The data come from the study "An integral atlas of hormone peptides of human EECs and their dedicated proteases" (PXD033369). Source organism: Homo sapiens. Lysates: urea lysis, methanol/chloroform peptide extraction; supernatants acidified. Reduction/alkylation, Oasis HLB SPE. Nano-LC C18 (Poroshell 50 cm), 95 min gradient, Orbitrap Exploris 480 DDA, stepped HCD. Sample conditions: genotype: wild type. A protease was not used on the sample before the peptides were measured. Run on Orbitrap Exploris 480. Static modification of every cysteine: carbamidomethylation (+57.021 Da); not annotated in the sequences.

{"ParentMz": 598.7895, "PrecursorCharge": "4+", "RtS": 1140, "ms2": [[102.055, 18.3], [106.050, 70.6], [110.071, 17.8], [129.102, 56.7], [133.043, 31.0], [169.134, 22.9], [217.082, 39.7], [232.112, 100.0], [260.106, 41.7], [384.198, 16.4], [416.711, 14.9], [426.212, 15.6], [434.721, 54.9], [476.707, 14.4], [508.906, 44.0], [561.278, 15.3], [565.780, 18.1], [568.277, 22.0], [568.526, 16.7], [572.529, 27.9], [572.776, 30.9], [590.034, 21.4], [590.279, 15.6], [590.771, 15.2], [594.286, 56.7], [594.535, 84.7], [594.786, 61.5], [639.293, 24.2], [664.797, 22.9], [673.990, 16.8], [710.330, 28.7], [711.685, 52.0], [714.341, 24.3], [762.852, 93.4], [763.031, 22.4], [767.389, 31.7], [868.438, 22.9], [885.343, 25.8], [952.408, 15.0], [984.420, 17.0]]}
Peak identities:
y1+ 106.050
y7+ 885.343
y8+ 984.420
y11++ 664.797
y13++ 762.852
y13+++ 508.906
y17+++ 673.990
y18+++ 711.685
b2+ 260.106
b5+ 639.293
b6+ 767.389
b6++ 384.198
b7+ 868.438
b7++ 434.721
b19+++ 763.031
y2-H2O+ 217.082
b7-NH3++ 426.212
a1+ 133.043
a2+ 232.112
precursor-H2O++++ 594.286
precursor-NH3++++ 594.535
immonium E 102.055
immonium H 110.071
precursor-NH3++++ isotope 594.786
Peptide call: CVLHEKTPVSEKVTKCCTES
Posterior probability: 99%
Calculated monoisotopic mass: 2391.1233 Da
Share of listed intensity explained: 73%
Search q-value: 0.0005
Source protein: Albumin (ALB, P02769)
Neutral mass: 2391.129 Da
Order taken from the database: C1-V2, H4-E5, P8-V9, S10-K12, T14-E19